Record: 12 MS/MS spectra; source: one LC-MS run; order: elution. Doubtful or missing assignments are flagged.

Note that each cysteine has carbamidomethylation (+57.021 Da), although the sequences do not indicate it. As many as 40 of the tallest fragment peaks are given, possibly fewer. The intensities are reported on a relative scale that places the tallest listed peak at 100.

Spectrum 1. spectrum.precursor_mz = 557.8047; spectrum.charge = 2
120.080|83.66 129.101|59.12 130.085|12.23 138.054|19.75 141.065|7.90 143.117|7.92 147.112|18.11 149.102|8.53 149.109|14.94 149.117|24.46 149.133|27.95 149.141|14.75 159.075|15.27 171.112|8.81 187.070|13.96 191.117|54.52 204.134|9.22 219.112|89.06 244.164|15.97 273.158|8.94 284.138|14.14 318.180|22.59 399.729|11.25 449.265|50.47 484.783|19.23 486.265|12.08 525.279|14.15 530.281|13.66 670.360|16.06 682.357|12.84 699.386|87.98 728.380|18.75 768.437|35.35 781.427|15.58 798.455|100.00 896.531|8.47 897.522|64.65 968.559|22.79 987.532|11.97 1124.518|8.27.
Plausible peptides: none found
A peptide near this m/z would explain some peaks: FAVVGRPNAGK, charge 2, m/z 558.32; its peaks: 147.11 (y1+); 204.13 (y2+); 219.11 (b2+); 318.18 (b3+); 486.27 (y5+); 699.39 (y7+); 798.46 (y8+); 897.52 (y9+); 968.56 (y10+)

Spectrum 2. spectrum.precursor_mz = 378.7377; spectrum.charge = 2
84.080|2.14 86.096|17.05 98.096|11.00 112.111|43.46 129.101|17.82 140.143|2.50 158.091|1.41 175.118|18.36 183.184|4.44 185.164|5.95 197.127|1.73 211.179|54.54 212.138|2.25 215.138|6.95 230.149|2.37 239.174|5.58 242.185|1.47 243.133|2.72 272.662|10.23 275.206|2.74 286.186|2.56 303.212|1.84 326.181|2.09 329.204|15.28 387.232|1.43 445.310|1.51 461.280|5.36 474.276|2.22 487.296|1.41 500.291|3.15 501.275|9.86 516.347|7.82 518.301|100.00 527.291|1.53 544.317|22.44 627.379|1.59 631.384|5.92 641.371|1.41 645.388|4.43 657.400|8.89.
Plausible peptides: unassigned

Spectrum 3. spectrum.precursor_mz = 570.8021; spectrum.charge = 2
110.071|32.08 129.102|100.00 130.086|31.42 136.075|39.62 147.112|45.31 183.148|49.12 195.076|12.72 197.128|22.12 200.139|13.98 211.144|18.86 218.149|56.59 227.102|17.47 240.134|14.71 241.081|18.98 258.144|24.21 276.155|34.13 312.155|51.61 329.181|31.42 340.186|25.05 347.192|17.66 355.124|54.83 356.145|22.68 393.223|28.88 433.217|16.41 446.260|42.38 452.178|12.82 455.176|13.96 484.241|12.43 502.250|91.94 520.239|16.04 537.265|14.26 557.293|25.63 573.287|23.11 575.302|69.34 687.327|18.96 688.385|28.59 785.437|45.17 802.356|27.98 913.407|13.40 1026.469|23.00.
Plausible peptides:
- KALFFADSNK, probability 0.30
- TREFAFIEK, probability 0.20
Annotated peaks for the leading candidate: 129.10 (y1-H2O+); 130.09 (y1-NH3+); 147.11 (y1+); 200.14 (b2+)

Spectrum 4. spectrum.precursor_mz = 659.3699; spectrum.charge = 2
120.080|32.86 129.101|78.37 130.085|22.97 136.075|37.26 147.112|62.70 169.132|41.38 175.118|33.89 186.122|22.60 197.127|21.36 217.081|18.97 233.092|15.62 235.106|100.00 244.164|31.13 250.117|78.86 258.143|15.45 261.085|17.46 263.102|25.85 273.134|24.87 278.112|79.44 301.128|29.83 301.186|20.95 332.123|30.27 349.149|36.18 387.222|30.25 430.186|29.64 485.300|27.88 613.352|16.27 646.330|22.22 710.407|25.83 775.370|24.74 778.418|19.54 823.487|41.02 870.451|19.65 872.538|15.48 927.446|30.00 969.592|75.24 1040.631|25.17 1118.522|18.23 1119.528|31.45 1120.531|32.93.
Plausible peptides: no confident match

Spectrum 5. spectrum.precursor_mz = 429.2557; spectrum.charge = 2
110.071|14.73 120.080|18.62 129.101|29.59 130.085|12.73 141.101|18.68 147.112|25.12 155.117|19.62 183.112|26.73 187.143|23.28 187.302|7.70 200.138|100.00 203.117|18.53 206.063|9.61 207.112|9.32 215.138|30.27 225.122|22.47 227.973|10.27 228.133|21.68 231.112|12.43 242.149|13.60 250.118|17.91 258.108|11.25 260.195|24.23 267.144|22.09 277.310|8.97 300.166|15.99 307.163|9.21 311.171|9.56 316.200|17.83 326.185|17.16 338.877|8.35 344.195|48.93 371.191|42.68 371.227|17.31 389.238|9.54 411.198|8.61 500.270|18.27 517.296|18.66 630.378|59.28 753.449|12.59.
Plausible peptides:
- NILQELK, probability 0.90
Elemental formula: C38H68N10O12
Precursor mass error: -5.8 ppm
Explained intensity: 45%
Bond coverage: 5 of 6
Annotated peaks: 129.10 (y1-H2O+); 130.09 (y1-NH3+); 147.11 (y1+); 200.14 (a2+); 228.13 (b2+); 260.20 (y2+); 371.19 (int LQE); 371.23 (y3-H2O+); 389.24 (y3+); 500.27 (y4-NH3+); 517.30 (y4+); 630.38 (y5+)

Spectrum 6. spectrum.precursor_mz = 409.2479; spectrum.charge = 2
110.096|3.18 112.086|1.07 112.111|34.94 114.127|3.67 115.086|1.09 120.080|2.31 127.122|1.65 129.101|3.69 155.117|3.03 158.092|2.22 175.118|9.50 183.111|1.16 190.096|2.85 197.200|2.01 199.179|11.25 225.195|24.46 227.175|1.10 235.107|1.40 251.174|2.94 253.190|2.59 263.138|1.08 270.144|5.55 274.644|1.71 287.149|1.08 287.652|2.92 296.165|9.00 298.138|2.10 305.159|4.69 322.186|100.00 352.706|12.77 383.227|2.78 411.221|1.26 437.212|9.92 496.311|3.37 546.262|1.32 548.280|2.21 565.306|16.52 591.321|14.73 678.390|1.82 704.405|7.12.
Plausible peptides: unidentified

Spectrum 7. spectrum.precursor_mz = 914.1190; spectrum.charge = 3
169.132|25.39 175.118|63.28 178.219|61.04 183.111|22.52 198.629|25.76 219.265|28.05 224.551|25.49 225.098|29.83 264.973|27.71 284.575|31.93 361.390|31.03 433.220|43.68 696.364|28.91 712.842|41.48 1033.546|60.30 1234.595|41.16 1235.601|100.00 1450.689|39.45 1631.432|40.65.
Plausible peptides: unassigned

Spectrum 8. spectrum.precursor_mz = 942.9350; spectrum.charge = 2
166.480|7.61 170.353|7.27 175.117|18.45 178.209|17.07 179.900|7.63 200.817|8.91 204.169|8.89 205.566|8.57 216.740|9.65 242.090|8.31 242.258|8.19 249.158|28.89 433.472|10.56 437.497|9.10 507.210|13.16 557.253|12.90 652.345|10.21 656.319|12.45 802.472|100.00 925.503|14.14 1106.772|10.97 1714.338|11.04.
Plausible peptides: no peptide assigned

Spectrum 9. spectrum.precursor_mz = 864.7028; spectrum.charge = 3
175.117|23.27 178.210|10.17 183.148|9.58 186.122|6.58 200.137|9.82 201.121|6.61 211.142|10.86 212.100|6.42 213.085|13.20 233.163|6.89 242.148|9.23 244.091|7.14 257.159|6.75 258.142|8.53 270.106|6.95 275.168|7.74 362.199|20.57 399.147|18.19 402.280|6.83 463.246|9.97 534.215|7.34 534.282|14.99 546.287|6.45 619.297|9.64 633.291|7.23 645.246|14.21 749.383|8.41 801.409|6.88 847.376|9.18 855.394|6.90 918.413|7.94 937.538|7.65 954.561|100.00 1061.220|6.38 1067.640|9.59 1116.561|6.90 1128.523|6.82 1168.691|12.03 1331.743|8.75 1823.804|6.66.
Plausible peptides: not identified

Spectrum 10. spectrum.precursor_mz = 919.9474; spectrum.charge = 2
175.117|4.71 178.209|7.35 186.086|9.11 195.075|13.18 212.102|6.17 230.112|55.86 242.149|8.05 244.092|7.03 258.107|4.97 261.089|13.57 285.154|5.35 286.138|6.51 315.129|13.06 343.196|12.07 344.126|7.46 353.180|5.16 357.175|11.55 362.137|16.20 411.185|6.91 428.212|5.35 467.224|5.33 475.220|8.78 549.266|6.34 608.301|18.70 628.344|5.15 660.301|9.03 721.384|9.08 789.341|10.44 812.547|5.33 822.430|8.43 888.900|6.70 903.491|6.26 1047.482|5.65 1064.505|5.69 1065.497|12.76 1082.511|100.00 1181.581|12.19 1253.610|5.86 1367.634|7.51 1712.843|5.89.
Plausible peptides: unassigned

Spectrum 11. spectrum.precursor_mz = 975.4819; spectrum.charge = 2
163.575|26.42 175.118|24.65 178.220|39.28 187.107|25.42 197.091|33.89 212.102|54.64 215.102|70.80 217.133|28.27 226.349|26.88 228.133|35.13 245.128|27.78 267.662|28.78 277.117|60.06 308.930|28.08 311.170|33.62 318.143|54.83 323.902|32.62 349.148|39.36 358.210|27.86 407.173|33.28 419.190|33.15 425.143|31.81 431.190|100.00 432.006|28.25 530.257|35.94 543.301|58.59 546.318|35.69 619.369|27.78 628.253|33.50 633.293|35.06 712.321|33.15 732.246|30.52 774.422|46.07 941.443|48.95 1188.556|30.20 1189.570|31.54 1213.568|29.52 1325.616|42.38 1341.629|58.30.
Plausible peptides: no reliable match

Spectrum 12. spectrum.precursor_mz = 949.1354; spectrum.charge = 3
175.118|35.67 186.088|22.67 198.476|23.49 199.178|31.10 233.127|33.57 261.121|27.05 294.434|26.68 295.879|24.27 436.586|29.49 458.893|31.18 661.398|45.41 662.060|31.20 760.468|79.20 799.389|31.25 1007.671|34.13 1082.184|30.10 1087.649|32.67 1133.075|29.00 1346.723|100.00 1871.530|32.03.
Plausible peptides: no peptide assigned

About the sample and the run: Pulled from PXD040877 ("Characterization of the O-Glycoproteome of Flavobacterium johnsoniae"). The sample material stems from Flavobacterium johnsoniae UW101. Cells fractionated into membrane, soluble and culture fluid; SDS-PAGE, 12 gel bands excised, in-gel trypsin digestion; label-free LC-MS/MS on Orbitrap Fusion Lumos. Sample details: strain: UW101; material: soluble fraction; extract: SDS-PAGE gel bands, trypsin digest. Proteolytic enzyme: trypsin. MS instrument: Orbitrap Fusion Lumos.